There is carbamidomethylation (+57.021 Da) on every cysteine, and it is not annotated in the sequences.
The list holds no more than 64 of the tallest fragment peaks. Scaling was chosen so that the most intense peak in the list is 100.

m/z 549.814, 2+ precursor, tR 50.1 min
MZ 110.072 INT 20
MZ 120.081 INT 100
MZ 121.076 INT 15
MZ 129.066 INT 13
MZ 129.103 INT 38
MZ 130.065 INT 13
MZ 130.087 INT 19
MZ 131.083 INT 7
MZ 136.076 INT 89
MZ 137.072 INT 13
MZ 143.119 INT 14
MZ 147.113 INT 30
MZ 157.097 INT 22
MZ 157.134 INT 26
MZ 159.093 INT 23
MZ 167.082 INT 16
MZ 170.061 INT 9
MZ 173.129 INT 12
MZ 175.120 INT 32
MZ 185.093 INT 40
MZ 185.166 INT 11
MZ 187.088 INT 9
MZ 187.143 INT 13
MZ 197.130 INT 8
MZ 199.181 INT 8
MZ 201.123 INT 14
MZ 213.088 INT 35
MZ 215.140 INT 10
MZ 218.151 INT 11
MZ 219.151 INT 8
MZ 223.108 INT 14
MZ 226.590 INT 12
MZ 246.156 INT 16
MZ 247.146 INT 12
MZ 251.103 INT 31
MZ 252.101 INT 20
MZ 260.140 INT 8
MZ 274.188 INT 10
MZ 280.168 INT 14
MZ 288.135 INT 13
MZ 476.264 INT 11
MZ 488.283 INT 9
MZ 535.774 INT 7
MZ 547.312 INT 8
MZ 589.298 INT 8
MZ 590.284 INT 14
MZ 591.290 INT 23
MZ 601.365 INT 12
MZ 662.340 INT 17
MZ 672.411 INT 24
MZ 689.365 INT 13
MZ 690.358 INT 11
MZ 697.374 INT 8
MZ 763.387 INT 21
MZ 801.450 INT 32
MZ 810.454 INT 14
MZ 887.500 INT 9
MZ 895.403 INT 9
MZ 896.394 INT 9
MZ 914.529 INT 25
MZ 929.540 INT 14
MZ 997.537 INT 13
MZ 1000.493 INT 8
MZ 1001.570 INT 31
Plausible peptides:
1. PSIEAILEAR: 99%
Calculated monoisotopic mass: 1097.6081 Da
Share of listed intensity explained: 23%
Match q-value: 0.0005
Measured neutral mass: 1097.613 Da
Peak annotations:
MZ 110.072 INT 20 = ?
MZ 120.081 INT 100 = ?
MZ 121.076 INT 15 = ?
MZ 129.066 INT 13 = ?
MZ 129.103 INT 38 = ?
MZ 130.065 INT 13 = ?
MZ 130.087 INT 19 = ?
MZ 131.083 INT 7 = ?
MZ 136.076 INT 89 = ?
MZ 137.072 INT 13 = ?
MZ 143.119 INT 14 = ?
MZ 147.113 INT 30 = ?
MZ 157.097 INT 22 = a2
MZ 157.134 INT 26 = ?
MZ 159.093 INT 23 = ?
MZ 167.082 INT 16 = b2-H2O
MZ 170.061 INT 9 = ?
MZ 173.129 INT 12 = ?
MZ 175.120 INT 32 = y1
MZ 185.093 INT 40 = b2
MZ 185.166 INT 11 = ?
MZ 187.088 INT 9 = ?
MZ 187.143 INT 13 = ?
MZ 197.130 INT 8 = ?
MZ 199.181 INT 8 = ?
MZ 201.123 INT 14 = ?
MZ 213.088 INT 35 = ?
MZ 215.140 INT 10 = ?
MZ 218.151 INT 11 = ?
MZ 219.151 INT 8 = ?
MZ 223.108 INT 14 = ?
MZ 226.590 INT 12 = ?
MZ 246.156 INT 16 = y2
MZ 247.146 INT 12 = ?
MZ 251.103 INT 31 = ?
MZ 252.101 INT 20 = ?
MZ 260.140 INT 8 = ?
MZ 274.188 INT 10 = ?
MZ 280.168 INT 14 = b3-H2O
MZ 288.135 INT 13 = ?
MZ 476.264 INT 11 = ?
MZ 488.283 INT 9 = y4
MZ 535.774 INT 7 = ?
MZ 547.312 INT 8 = ?
MZ 589.298 INT 8 = ?
MZ 590.284 INT 14 = ?
MZ 591.290 INT 23 = ?
MZ 601.365 INT 12 = y5
MZ 662.340 INT 17 = ?
MZ 672.411 INT 24 = y6
MZ 689.365 INT 13 = ?
MZ 690.358 INT 11 = ?
MZ 697.374 INT 8 = ?
MZ 763.387 INT 21 = ?
MZ 801.450 INT 32 = y7
MZ 810.454 INT 14 = ?
MZ 887.500 INT 9 = ?
MZ 895.403 INT 9 = ?
MZ 896.394 INT 9 = ?
MZ 914.529 INT 25 = y8
MZ 929.540 INT 14 = ?
MZ 997.537 INT 13 = ?
MZ 1000.493 INT 8 = ?
MZ 1001.570 INT 31 = y9

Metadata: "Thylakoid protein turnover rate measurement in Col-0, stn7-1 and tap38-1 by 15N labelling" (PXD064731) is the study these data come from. The specimen is from Arabidopsis thaliana. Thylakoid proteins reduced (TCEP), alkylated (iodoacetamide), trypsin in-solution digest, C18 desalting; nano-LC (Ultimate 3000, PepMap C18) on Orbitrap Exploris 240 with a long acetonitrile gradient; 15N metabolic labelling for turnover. Experimental condition: strain: Col-0; genotype: wild type; treatment: 15N metabolic labelling. The digest was prepared with trypsin. The instrument in this experiment was Orbitrap Exploris 240; ions were fragmented by HCD.